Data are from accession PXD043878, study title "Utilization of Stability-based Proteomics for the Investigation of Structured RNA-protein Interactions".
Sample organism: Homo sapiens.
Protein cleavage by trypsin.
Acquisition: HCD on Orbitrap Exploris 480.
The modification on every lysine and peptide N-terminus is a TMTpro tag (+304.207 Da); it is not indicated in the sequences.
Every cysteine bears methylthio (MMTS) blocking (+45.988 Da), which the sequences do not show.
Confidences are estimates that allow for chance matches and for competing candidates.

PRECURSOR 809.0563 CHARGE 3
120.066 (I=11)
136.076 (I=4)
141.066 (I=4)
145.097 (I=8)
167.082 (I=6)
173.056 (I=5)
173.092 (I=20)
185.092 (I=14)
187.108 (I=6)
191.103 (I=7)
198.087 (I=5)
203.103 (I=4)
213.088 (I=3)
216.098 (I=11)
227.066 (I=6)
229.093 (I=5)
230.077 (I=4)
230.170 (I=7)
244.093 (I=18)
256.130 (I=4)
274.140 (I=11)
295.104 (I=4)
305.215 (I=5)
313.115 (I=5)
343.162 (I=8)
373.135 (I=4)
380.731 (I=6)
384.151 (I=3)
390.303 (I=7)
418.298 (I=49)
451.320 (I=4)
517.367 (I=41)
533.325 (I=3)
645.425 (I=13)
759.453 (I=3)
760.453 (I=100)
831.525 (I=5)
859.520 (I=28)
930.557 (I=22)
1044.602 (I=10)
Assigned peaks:
| m/z | ion |
|---|---|
| 120.066 | y1+ +T |
| 191.103 | y2+ +A |
| 418.298 | b1+ +L |
| 517.367 | b2+ +V |
| 645.425 | b3+ +Q |
| 760.453 | b4+ +D |
| 859.520 | b5+ +V |
| 930.557 | b6+ +A |
| 1044.602 | b7+ +N |
| 173.092 | y2-H2O+ |
| 274.140 | y3-H2O+ |
| 390.303 | a1+ |
| 831.525 | a5+ |
| 173.056 | GD internal |
| 185.092 | TT-H2O internal |
| 198.087 | NT-H2O internal |
| 203.103 | TT internal |
| 216.098 | NT internal |
| 229.093 | NN internal |
| 230.077 | GDG internal |
| 244.093 | QD internal |
| 343.162 | VQD internal |
| 373.135 | NEE internal |
| 305.215 | intact tag |
Best candidate: LVQDVANNTNEEAGDGTTTAT, 0.90
Modified residues: only the fixed ones
Chemical formula: C92[13C]7H162N26[15N]2O42
Calculated mass: 2424.1577 Da
Mass error: -4.4 ppm
Backbone bonds with an ion: 9 of 20
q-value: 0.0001
Protein: 60 kDa heat shock protein, mitochondrial (HSPD1, P10809)
Measured neutral mass: 2424.147 Da